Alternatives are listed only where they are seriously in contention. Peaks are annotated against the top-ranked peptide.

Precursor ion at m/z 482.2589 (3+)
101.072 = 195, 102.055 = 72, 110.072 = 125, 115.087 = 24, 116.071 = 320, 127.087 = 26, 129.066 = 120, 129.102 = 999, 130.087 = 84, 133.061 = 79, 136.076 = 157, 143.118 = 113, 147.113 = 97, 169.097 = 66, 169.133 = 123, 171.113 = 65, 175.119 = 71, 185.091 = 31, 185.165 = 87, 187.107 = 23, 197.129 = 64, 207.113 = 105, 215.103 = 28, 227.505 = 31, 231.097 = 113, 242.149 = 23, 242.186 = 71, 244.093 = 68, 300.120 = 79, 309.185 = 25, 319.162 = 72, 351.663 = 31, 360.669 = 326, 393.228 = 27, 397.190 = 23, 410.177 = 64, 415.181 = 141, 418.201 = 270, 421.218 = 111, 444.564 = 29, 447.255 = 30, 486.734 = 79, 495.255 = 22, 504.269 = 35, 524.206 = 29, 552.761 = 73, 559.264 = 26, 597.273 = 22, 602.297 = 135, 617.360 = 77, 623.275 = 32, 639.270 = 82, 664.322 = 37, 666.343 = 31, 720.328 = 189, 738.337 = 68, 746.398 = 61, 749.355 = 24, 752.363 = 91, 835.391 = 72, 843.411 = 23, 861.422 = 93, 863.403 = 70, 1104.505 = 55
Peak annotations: 147.11 -> y1+ | 319.16 -> y3+ | 447.26 -> y4+ | 617.36 -> y6+ | 309.19 -> y6++ | 746.40 -> y7+ | 861.42 -> y8+ | 495.26 -> y9++ | 1104.51 -> y10+ | 552.76 -> y10++ | 602.30 -> y11++ | 666.34 -> y12++ | 444.56 -> y12+++ | 242.19 -> b2+ | 129.10 -> y1-H2O+ | 130.09 -> y1-NH3+ | 843.41 -> y8-H2O+ | 486.73 -> y9-NH3++ | 101.07 -> Q immonium | 102.06 -> E immonium
Potential peptides:
* LKVDQDEAVKGDK (prob. 99%)
Chemical formula: C61H105N17O23; Precursor mass error: -1.4 ppm; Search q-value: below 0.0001; Species: Myxococcus xanthus; Precursor neutral mass: 1443.755 Da

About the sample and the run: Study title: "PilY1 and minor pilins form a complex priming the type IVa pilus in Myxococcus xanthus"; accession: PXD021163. The sample is from Myxococcus xanthus DK 1622. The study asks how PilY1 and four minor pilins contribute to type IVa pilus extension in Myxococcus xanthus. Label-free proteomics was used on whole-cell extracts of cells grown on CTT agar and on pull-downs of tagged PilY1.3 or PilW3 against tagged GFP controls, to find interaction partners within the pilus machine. Sample details: strain: DK1622 derivative. The proteins were cleaved with trypsin. Tandem mass spectra were obtained on Q Exactive.